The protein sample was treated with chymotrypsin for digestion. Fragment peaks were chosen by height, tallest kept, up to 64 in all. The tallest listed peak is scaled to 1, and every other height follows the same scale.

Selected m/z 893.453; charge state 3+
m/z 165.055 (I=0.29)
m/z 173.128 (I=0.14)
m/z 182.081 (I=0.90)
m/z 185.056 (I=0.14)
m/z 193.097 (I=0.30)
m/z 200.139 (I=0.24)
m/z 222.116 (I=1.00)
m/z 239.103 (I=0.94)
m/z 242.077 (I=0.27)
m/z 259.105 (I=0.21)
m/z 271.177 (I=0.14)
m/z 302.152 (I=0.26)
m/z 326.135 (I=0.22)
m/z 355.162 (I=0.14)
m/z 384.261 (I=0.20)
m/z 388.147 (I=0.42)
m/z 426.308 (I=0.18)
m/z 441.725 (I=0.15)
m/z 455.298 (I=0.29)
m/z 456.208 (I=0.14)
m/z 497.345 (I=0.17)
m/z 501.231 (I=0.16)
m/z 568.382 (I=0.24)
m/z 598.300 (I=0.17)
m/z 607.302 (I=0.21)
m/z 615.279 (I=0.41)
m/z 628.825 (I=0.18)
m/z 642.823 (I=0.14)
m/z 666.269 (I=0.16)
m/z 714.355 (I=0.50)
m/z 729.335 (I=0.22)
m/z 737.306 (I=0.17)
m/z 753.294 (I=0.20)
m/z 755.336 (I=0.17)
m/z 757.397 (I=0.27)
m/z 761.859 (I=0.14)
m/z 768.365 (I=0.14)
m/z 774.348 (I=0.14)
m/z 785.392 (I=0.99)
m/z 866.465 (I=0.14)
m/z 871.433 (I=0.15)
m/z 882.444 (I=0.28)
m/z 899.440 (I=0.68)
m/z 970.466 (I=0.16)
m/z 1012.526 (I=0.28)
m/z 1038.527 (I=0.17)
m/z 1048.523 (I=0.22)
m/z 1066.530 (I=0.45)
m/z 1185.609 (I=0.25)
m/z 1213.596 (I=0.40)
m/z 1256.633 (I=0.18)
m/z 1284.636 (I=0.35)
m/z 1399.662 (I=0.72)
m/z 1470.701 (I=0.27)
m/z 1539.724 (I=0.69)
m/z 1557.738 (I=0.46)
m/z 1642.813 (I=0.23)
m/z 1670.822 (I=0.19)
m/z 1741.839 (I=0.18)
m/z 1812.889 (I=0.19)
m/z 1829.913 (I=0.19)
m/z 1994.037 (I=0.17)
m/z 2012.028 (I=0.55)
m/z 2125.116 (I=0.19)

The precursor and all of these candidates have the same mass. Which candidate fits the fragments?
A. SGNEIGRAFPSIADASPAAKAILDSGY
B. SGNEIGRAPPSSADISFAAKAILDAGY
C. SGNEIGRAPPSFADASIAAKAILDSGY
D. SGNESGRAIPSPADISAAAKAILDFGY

Answer: C
Matched b and y ions: 15 for A, 11 for B, 25 for C and 5 for D.

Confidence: 99%
Fragment assignments: [(182.081, "y1"), (200.139, "int(AK)"), (239.103, "y2"), (242.077, "b3-NH3"), (259.105, "b3"), (271.177, "int(AAK)"), (326.135, "y3"), (384.261, "int(IAAK)"), (388.147, "b4"), (426.308, "int(KAIL)"), (441.725, "b9++"), (501.231, "b5"), (598.300, "b12-H2O++"), (607.302, "b12++"), (615.279, "int(PPSFAD)"), (642.823, "b13++"), (714.355, "b7"), (757.397, "a8"), (768.365, "b8-NH3"), (785.392, "b8"), (866.465, "y8"), (871.433, "b18++"), (882.444, "b9"), (1048.523, "b11-H2O"), (1066.530, "b11"), (1185.609, "a12"), (1213.596, "b12"), (1256.633, "a13"), (1284.636, "b13"), (1399.662, "b14"), (1470.701, "b15"), (1539.724, "b16-H2O"), (1557.738, "b16"), (1642.813, "a17"), (1670.822, "b17"), (1741.839, "b18"), (1812.889, "b19"), (2012.028, "b21"), (2125.116, "b22")]